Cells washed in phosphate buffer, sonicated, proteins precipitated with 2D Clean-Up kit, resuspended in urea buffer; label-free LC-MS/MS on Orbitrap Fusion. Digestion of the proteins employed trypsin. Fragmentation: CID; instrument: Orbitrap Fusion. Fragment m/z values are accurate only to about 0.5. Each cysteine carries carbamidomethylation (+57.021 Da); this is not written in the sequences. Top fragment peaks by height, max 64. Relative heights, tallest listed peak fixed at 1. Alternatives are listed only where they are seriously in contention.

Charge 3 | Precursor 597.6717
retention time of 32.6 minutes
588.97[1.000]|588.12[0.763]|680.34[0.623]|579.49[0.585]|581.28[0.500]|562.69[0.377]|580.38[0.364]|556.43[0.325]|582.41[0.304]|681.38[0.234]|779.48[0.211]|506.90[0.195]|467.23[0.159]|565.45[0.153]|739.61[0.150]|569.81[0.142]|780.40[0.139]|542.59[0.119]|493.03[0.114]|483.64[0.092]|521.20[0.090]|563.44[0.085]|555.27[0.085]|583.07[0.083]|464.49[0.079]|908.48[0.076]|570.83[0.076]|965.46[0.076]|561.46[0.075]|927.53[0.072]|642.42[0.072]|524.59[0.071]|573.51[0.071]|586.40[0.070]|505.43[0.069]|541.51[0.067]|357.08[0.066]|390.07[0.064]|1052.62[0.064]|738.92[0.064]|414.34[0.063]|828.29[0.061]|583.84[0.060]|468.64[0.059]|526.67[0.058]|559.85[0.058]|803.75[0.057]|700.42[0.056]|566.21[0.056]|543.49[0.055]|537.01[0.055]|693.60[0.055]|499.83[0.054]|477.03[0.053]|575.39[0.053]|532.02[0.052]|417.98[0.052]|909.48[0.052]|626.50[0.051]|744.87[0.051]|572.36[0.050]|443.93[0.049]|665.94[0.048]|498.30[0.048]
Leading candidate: AIKKGAGLSGEVVNYER - 99%
Modifications: none; Molecular formula: C78H131N23O25; Calculated mass: 1789.9686 Da; Cleavages seen: 8 of 16; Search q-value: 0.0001
Assignments: y3+ 467.23 | y8++ 483.64 | b11++ 506.90 | b12++ 556.43 | y4+ 581.28 | b7+ 626.50 | y5+ 680.34 | y5+ isotope 681.38 | b8+ 739.61 | y6+ 779.48 | y6+ isotope 780.40 | y7+ 908.48 | y7+ isotope 909.48 | y8+ 965.46 | y9+ 1052.62